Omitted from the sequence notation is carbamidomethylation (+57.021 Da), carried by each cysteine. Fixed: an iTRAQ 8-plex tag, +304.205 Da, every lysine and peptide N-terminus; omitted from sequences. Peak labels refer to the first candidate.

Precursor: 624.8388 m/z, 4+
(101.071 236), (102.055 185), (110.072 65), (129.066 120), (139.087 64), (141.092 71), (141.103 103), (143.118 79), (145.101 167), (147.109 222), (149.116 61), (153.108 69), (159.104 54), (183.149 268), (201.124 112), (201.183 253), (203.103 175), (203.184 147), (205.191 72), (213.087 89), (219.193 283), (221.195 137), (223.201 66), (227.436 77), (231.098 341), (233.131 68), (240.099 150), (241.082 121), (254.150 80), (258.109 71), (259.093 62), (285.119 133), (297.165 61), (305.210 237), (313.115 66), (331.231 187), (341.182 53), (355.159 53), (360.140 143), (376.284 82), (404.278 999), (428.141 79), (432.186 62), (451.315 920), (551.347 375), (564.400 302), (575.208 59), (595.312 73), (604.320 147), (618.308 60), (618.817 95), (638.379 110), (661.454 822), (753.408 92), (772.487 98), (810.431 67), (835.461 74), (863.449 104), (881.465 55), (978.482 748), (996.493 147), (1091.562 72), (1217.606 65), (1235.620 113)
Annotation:
- 451.315: y1 +K
- 564.400: y2 +L
- 661.454: y3 +P
- 331.231: y3^2+
- 881.465: y14^2+
- 404.278: b1 +V
- 551.347: b2 +F
- 638.379: b3 +S
- 863.449: b6 +N(-nh3)GA
- 978.482: b7 +D
- 1091.562: b8 +L
- 1235.620: b10 +SG
- 772.487: y4-NH3
- 1217.606: b10-H2O
- 376.284: a1
- 835.461: a6
- 129.066: GA internal
- 201.124: LS internal
- 203.103: TE-CO internal
- 213.087: TE-H2O internal
- 231.098: TE internal
- 240.099: EQ-H2O internal
- 241.082: EE-H2O internal
- 258.109: EQ internal
- 259.093: EE internal
- 313.115: SN(-nh3)GA internal
- 355.159: EQP internal
- 360.140: TEE internal
- 101.071: imm Q
- 102.055: imm E
- 305.210: intact tag
Proposed sequence: VFSN(-nh3)GADLSGITEEQPLK
Certainty: strong
Monoisotopic mass: 2495.3369 Da | Share of listed intensity explained: 67% | Backbone bonds with an ion: 11 of 17 | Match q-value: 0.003 | Species: Capra hircus | Precursor neutral mass: 2495.326 Da | Residues whose order the peaks leave open: G5-A6, S9-G10, I11-Q15

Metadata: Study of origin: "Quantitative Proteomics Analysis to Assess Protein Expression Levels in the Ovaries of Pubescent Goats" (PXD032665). The material is from Capra hircus. Recorded for this sample: strain: Anhui white goat; material: ovary; itraq mix: prepubertal and pubertal ovaries. Protein digestion was performed with trypsin. For these measurements the instrument was Q Exactive HF.